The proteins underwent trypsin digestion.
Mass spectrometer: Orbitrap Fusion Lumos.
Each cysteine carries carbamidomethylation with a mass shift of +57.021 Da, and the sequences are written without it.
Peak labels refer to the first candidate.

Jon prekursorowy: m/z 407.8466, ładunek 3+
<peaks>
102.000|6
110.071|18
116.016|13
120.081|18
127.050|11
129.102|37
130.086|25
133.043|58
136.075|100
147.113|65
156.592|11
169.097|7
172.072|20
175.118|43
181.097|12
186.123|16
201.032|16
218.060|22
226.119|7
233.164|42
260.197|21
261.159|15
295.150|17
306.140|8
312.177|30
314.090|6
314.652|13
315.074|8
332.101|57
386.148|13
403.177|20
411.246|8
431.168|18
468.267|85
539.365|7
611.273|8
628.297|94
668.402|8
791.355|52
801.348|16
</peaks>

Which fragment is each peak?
[(175.12, "y1"), (312.18, "y2"), (156.59, "y2++"), (411.25, "y3"), (468.27, "y4"), (628.30, "y5"), (314.65, "y5++"), (791.36, "y6"), (218.06, "b2"), (332.10, "b3"), (431.17, "b4"), (295.15, "y2-NH3"), (611.27, "y5-NH3"), (306.14, "y5-NH3++"), (314.09, "b3-H2O"), (315.07, "b3-NH3"), (133.04, "a1"), (403.18, "a4"), (172.07, "internal-GN"), (110.07, "imm(H)"), (136.08, "imm(Y)")]

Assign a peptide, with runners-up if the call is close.
CGNVYCGVHR
Probability correct: 99%

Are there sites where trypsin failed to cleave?
None present.

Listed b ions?
b2, b3 and b4.